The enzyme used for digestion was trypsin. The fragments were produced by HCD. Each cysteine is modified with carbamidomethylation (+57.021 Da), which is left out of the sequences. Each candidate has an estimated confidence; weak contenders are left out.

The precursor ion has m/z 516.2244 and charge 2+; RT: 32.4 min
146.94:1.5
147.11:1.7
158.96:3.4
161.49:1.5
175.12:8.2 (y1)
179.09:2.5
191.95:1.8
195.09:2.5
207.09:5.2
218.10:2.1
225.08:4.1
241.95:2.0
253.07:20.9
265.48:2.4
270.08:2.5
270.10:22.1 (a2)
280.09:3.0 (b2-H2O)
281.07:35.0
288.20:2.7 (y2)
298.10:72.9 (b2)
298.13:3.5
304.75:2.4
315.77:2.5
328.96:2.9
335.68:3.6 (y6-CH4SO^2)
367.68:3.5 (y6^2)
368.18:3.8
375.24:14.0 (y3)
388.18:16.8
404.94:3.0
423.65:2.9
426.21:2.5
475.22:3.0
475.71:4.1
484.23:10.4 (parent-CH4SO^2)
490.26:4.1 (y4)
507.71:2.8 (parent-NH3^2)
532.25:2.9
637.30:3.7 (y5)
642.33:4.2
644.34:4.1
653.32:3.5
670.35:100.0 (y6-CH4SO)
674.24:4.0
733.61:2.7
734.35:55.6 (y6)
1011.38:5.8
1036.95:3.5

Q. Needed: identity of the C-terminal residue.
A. Arginine, i.e. R.

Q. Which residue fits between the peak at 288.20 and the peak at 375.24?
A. The peaks are 87.04 apart, matching serine (S) with residue mass 87.03.

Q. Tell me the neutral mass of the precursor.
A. The m/z less the proton mass (1.00728), all multiplied by 2, is 1030.434 Da.

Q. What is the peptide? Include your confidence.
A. CHPM[Oxidation]DSIR 99%